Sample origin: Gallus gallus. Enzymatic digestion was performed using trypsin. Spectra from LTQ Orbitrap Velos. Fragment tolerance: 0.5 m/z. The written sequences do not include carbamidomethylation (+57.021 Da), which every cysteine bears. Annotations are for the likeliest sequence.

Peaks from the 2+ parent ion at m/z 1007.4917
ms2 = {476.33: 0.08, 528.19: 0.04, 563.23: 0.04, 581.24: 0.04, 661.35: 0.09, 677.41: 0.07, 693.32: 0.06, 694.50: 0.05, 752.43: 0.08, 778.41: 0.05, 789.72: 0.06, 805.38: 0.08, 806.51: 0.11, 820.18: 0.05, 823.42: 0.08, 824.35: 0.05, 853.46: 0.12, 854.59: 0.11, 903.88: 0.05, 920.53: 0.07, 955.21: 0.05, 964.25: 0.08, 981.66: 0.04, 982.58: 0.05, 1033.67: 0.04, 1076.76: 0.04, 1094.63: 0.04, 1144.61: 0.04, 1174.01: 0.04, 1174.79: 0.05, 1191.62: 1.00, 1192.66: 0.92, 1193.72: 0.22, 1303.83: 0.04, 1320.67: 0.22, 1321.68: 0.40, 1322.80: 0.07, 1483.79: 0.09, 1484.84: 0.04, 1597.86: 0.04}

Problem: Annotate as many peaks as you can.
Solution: 476.33 y4, 752.43 y6 +YL, 853.46 y7 +T, 981.66 y8 +Q, 1094.63 y9 +L, 1191.62 y10 +P, 1320.67 y11 +E, 1483.79 y12 +Y, 1597.86 y13 +N, 823.42 b7, 920.53 b8 +P, 1033.67 b9 +L, 1076.76 y9-18, 1174.79 y10-17, 1303.83 y11-17, 677.41 b6-17, 805.38 b7-18, 806.51 b7-17, 1144.61 b10-17, 824.35 b7 M+1, 1192.66 y10 M+1, 1484.84 y12 M+1

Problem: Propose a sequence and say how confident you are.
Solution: ISSENYEPLQTYLEATR
Confidence in the match: 99%
Alternative assignments: none found